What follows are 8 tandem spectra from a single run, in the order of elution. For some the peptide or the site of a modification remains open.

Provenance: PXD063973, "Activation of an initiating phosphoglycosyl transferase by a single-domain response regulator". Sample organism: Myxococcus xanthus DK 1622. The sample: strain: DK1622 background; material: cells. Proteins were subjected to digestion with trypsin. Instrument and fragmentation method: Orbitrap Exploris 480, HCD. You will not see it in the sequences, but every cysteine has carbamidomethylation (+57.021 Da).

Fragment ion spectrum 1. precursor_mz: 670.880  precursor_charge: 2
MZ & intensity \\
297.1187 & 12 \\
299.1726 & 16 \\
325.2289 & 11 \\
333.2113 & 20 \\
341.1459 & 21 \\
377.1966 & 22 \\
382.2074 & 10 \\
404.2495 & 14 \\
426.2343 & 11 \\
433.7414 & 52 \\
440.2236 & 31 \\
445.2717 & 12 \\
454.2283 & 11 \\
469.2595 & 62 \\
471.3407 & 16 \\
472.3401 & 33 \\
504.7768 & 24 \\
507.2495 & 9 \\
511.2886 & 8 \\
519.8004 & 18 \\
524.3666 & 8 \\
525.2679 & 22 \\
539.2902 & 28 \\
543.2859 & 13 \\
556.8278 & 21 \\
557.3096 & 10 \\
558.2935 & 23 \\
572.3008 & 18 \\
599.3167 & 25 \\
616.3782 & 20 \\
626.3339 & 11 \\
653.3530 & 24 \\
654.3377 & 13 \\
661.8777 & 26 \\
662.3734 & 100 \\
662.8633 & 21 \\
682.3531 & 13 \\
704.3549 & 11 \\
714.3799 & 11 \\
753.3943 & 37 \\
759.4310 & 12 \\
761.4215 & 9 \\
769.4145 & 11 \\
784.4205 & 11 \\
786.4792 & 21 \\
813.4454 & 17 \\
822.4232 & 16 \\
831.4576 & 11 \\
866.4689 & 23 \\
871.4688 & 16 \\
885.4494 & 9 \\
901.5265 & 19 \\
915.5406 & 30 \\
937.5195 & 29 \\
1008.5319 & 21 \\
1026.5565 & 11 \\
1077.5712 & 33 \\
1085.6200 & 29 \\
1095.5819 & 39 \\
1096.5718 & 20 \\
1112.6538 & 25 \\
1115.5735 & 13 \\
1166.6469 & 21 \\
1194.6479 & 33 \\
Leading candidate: RAPDIEALAASVK
Estimated confidence: 0.99
Labelled peaks: 333.21 = y3; 377.20 = b7++; 404.25 = y4; 433.74 = b8++; 440.22 = b4; 469.26 = b9++; 504.78 = b10++; 539.29 = b11-H2O++; 557.31 = y11++; 661.88 = p-H2O++; 662.37 = p-NH3++; 682.35 = b6; 753.39 = b7; 866.47 = b8; 901.53 = y9; 937.52 = b9; 1008.53 = b10; 1077.57 = b11-H2O; 1095.58 = b11; 1096.57 = y11-NH3; 1166.65 = y12-H2O; 1194.65 = b12

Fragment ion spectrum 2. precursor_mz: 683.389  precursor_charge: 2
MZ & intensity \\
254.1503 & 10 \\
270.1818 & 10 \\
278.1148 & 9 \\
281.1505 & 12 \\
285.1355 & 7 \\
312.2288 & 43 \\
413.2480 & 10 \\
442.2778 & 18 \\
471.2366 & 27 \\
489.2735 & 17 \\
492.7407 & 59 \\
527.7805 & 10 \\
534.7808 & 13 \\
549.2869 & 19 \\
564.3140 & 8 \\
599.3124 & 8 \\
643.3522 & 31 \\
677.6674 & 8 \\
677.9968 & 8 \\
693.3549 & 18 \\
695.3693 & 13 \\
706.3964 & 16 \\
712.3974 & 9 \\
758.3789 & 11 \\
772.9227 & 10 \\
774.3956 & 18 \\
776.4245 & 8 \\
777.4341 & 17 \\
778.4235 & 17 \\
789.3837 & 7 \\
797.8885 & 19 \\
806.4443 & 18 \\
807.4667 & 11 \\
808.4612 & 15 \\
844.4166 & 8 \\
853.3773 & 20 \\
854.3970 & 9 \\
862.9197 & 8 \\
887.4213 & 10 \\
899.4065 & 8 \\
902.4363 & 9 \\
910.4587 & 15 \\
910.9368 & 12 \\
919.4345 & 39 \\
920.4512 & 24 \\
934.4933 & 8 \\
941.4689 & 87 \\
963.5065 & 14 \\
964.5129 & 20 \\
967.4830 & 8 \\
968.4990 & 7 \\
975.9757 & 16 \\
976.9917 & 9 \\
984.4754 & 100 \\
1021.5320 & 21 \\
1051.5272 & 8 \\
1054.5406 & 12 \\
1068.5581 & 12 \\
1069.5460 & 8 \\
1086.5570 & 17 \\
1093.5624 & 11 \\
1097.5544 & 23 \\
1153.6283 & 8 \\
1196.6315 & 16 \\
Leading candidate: LVVLPTGEDPVAR
Estimated confidence: 0.90
Labelled peaks: 312.23 = b3; 442.28 = y4; 471.24 = y9++; 527.78 = y10++; 844.42 = y8; 941.47 = y9; 1153.63 = y11

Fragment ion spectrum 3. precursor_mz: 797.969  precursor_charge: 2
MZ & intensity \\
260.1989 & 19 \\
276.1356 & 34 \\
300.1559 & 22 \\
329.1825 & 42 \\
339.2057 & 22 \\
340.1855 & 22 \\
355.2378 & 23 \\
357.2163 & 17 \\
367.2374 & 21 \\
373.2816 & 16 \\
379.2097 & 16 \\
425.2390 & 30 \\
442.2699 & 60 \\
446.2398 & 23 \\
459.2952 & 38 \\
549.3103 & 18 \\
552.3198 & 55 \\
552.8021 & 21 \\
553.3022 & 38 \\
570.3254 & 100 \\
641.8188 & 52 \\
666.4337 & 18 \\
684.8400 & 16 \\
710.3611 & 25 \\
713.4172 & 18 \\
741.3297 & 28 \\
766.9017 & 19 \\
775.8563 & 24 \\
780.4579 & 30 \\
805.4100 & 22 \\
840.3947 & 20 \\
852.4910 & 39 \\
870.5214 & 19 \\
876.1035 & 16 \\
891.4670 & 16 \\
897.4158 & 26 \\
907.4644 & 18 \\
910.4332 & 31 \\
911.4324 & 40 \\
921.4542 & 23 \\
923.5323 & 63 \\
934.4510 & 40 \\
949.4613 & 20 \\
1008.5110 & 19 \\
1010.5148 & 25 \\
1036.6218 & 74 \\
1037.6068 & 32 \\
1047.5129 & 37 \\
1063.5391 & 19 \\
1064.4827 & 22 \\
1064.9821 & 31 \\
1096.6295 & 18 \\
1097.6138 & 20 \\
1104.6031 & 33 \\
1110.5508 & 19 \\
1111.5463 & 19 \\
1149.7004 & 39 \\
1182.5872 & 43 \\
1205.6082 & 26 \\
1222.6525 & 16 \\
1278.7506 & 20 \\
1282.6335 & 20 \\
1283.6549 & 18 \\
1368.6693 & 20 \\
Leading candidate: VAFQLLAADHGVILK
Estimated confidence: 0.99
Labelled peaks: 260.20 = y2; 373.28 = y3; 446.24 = b4; 553.30 = b11-H2O++; 666.43 = y6; 852.49 = y8; 923.53 = y9; 1036.62 = y10; 1149.70 = y11; 1205.61 = b12-NH3; 1222.65 = b12

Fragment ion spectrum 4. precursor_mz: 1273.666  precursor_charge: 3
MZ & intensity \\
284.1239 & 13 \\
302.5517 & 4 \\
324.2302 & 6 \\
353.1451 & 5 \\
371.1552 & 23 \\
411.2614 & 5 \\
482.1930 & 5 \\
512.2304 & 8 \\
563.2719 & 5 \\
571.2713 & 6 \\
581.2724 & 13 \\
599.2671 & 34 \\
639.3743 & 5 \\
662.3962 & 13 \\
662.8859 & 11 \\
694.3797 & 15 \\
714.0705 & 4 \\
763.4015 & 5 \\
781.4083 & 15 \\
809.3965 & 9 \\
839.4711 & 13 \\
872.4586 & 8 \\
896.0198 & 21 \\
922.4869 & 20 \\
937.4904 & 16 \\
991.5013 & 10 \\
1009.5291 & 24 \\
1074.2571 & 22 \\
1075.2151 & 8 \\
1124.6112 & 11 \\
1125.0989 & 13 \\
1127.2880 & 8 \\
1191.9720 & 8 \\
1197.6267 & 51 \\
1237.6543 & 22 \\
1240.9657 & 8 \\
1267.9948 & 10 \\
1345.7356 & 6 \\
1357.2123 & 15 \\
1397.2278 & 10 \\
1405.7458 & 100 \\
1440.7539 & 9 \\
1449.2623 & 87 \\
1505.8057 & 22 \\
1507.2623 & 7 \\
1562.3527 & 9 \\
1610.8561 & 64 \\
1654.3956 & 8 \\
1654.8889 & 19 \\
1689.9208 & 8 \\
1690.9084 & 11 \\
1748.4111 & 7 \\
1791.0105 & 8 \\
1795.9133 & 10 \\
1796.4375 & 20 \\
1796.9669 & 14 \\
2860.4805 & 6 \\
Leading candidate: VEPDASPLISPPAAPEPSASDLPQEPLLKPLSDRER
Estimated confidence: 0.90
Labelled peaks: 284.12 = internal PDA; 324.23 = internal PLI; 371.16 = internal PDAS; 411.26 = internal SPLI; 512.23 = b5; 571.27 = a6; 599.27 = b6; 662.40 = y11++; 781.41 = a8; 809.40 = b8; 839.47 = y14++; 872.46 = y7; 896.02 = y15++; 922.49 = b9; 991.50 = b10-H2O; 1009.53 = b10; 1124.61 = y20++; 1197.63 = y34+++; 1237.65 = y22++; 1267.99 = p-NH3+++; 1357.21 = y25++; 1397.23 = y26-NH3++; 1405.75 = y26++; 1440.75 = y27-NH3++; 1449.26 = y27++; 1505.81 = y28++; 1562.35 = y29++; 1610.86 = y30++; 1654.40 = y31++; 1654.89 = y31++ isotope; 1689.92 = y32++; 1791.01 = y15; 1795.91 = y34++

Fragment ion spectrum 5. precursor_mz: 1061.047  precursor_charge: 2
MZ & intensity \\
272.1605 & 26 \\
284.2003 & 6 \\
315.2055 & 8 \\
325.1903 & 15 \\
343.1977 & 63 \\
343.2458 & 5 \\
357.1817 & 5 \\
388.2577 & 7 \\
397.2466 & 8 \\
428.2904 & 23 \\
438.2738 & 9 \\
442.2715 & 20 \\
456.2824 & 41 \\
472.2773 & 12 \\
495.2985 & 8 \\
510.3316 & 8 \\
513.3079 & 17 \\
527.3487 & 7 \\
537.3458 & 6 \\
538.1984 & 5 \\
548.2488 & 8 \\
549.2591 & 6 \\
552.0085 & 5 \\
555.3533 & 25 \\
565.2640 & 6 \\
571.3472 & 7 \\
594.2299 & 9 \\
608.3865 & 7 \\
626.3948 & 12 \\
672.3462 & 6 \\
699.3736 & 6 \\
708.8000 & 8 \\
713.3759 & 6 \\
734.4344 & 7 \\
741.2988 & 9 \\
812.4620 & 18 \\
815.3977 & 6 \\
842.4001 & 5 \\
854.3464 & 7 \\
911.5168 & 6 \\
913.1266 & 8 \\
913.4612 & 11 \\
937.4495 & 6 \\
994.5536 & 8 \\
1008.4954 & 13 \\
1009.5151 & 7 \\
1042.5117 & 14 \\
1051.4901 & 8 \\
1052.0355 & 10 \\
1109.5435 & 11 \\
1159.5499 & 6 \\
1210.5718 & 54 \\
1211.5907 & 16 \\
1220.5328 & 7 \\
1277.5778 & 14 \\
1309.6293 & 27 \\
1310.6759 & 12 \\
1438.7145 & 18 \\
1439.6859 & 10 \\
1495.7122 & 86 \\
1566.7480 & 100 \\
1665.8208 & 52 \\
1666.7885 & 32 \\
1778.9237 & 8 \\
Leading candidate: TGLAIVAGEVTTNCYVDIPK
Estimated confidence: 0.99
Labelled peaks: 272.16 = b3; 315.21 = a4; 325.19 = b4-H2O; 343.20 = b4; 428.29 = a5; 438.27 = b5-H2O; 456.28 = b5; 472.28 = y4; 537.35 = b6-H2O; 538.20 = internal CYVD; 555.35 = b6; 571.35 = y5; 608.39 = b7-H2O; 626.39 = b7; 812.46 = b9; 911.52 = b10; 994.55 = b11-H2O; 1008.50 = y8; 1052.04 = p-H2O++; 1109.54 = y9; 1210.57 = y10; 1309.63 = y11; 1438.71 = y12; 1495.71 = y13; 1566.75 = y14; 1665.82 = y15; 1778.92 = y16

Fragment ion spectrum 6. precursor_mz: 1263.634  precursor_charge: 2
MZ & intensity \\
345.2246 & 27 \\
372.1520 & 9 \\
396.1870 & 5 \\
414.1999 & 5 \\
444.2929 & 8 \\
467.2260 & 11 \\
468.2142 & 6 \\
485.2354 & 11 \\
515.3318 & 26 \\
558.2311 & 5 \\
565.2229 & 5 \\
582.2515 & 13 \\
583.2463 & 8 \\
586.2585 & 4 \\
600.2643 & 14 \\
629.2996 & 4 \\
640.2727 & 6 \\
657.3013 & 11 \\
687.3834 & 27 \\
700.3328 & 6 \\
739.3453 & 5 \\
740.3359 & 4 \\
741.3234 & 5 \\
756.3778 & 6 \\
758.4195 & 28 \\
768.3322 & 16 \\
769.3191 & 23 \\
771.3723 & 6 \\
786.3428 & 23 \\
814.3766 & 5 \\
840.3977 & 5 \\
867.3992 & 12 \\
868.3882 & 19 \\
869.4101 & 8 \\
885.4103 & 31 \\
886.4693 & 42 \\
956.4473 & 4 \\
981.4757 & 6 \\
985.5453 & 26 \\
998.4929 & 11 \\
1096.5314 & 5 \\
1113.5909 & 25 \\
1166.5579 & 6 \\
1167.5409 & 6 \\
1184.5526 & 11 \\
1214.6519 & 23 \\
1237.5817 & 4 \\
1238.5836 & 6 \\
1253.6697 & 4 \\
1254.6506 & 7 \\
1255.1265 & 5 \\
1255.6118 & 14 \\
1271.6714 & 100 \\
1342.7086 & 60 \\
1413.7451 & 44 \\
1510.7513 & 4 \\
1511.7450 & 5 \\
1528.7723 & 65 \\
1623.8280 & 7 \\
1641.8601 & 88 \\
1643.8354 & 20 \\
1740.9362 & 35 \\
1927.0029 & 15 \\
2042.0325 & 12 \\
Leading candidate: EVANADWVLDAAGTQVQAGDAVVAR
Estimated confidence: 0.99
Labelled peaks: 345.22 = y3; 372.15 = internal ANAD; 396.19 = b4-H2O; 414.20 = b4; 444.29 = y4; 467.23 = b5-H2O; 468.21 = b5-NH3; 485.24 = b5; 515.33 = y5; 582.25 = b6-H2O; 600.26 = b6; 687.38 = y7; 756.38 = y16-NH3++; 758.42 = y8; 768.33 = b7-H2O; 769.32 = b7-NH3; 786.34 = b7; 867.40 = b8-H2O; 868.39 = b8-NH3; 885.41 = b8; 886.47 = y9; 981.48 = b9-NH3; 985.55 = y10; 998.49 = b9; 1113.59 = y11; 1166.56 = b11-H2O; 1167.54 = b11-NH3; 1184.55 = b11; 1214.65 = y12; 1237.58 = b12-H2O; 1238.58 = b12-NH3; 1253.67 = y13-H2O; 1255.13 = p-NH3++; 1255.61 = b12; 1271.67 = y13; 1342.71 = y14; 1413.75 = y15; 1510.75 = y16-H2O; 1511.75 = y16-NH3; 1528.77 = y16; 1623.83 = y17-H2O; 1641.86 = y17; 1740.94 = y18; 1927.00 = y19; 2042.03 = y20

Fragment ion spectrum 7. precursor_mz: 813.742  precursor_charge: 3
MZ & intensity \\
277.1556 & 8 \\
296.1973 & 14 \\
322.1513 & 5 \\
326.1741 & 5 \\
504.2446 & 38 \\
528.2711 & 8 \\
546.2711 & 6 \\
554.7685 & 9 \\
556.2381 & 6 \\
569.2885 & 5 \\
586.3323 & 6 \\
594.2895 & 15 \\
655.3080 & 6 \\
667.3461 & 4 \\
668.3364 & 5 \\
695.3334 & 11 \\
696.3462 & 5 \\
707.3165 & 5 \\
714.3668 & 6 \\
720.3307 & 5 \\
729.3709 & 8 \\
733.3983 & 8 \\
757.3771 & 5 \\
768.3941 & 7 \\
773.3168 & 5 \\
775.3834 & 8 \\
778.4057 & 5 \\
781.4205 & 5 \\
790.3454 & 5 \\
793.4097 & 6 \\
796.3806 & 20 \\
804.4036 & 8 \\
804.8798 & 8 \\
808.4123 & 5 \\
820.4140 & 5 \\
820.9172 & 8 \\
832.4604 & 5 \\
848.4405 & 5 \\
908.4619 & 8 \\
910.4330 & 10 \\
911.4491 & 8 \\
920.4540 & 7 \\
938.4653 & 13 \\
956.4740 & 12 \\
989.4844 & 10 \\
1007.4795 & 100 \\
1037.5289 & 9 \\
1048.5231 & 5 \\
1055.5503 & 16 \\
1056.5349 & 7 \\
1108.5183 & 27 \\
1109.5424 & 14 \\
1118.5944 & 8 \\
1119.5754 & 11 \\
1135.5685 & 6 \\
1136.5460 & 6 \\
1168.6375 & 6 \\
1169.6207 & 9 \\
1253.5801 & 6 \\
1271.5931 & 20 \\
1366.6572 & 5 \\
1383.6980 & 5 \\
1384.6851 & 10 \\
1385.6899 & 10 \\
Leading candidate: VTLSTGYAYVLYTPNTTGGFDAK
Estimated confidence: 0.90
Labelled peaks: 277.16 = internal LY; 296.20 = b3-H2O; 504.24 = y10++; 554.77 = y11++; 594.29 = y6; 695.33 = y7; 775.38 = b8-H2O; 793.41 = b8; 796.38 = y8; 910.43 = y9; 938.47 = b9-H2O; 956.47 = b9; 989.48 = y10-H2O; 1007.48 = y10; 1037.53 = b10-H2O; 1055.55 = b10; 1108.52 = y11; 1168.64 = b11; 1253.58 = y12-H2O; 1271.59 = y12; 1366.66 = y13-H2O; 1384.69 = y13; 1385.69 = y13 isotope

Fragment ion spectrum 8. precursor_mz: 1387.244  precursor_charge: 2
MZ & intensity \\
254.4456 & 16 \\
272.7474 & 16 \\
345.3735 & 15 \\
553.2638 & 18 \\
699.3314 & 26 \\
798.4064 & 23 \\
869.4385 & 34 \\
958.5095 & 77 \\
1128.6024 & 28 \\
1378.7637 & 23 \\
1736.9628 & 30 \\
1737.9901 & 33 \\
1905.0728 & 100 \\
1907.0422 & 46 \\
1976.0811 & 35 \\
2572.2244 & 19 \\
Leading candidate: QVDAGVEVAPAPILDVAGLPNDLMAAVK
Estimated confidence: 0.60
Labelled peaks: 553.26 = b6-NH3; 699.33 = b7; 798.41 = b8; 869.44 = b9; 958.51 = y9; 1128.60 = y11; 1736.96 = y17; 1905.07 = y19; 1976.08 = y20